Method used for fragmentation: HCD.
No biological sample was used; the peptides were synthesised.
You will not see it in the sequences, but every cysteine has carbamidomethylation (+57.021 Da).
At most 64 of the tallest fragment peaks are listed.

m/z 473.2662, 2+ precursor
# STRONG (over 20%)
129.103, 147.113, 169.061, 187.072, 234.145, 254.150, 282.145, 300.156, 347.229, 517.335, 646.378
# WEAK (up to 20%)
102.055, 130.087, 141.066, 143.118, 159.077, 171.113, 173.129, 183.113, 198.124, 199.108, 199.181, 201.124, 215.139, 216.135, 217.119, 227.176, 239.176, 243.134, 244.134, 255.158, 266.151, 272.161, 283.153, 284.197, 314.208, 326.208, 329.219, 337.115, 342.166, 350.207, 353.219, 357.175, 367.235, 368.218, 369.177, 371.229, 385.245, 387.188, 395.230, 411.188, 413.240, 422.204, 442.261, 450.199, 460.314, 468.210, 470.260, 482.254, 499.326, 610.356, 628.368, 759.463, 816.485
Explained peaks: 147.11 y1; 234.15 y2; 347.23 y3; 460.31 y4; 517.34 y5; 646.38 y6; 759.46 y7; 816.49 y8; 187.07 b2; 300.16 b3; 129.10 y1-18; 130.09 y1-17; 216.14 y2-18; 217.12 y2-17; 329.22 y3-18; 499.33 y5-18; 628.37 y6-18; 371.23 y7-18^2; 169.06 b2-18; 282.15 b3-18; 411.19 b4-18; 468.21 b5-18; 102.06 a1; 159.08 a2; 272.16 a3; 143.12 int. GL-28; 171.11 int. GL; 173.13 int. LS-28; 183.11 int. LS-18; 199.18 int. LL-28; 201.12 int. LS; 215.14 int. LE-28; 227.18 int. LL; 243.13 int. LE; 284.20 int. GLL; 314.21 int. LLS; 357.18 int. GLEG; 413.24 int. LEGL
Likeliest peptide: EGLEGLLSK
Match confidence: confident, 99%
Modifications: none
Elemental formula: C41H72N10O15
Intensity explained: 86%
Bonds covered: 8 of 8
Neutral mass: 944.518 Da